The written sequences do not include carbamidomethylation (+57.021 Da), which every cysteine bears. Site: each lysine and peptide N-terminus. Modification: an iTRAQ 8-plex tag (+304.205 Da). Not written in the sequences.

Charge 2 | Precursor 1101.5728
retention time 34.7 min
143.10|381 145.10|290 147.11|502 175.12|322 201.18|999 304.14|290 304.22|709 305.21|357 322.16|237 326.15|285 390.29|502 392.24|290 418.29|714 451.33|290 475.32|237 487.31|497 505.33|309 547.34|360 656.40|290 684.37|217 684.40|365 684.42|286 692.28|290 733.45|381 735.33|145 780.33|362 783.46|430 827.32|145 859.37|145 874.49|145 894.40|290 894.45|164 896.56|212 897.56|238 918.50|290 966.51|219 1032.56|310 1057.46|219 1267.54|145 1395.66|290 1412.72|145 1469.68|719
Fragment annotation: 894.40 is y7, 1057.46 is y8, 1469.68 is y12, 735.33 is y12++, 418.29 is b1, 505.33 is b2, 733.45 is b4, 1032.56 is b7, 692.28 is y5-NH3, 1267.54 is y10-NH3, 487.31 is b2-H2O
Interpretation: LSLDGQNIYNACCTLR (prob. 90%)
Modifications: only the fixed ones; Error: +19.7 ppm; Cleavages seen: 6 of 15; Protein: Polypyrimidine tract-binding protein 1 (Ptbp1, Q00438); Residues: 238-253; Organism: Rattus norvegicus; Precursor neutral mass: 2201.131 Da; Residues whose order the peaks leave open: L3-D4, G5-N7, N10-R16

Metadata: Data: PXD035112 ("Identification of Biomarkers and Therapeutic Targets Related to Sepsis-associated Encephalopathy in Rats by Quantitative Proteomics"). The sample under study is from Rattus norvegicus. The study looks for brain proteins altered in sepsis-associated encephalopathy in a rat model. Rats got cecal ligation and puncture (CLP) or sham surgery, whole brains were taken 24 h later, and pooled brain lysates from both groups were compared by isobaric-labelled quantitative proteomics. Sample conditions: strain: Sprague-Dawley; material: whole brain tissue; time: 24 h after surgery; mixed groups: cecal ligation and puncture sepsis and sham surgery. Cleavage enzyme: trypsin. MS used: TripleTOF 5600.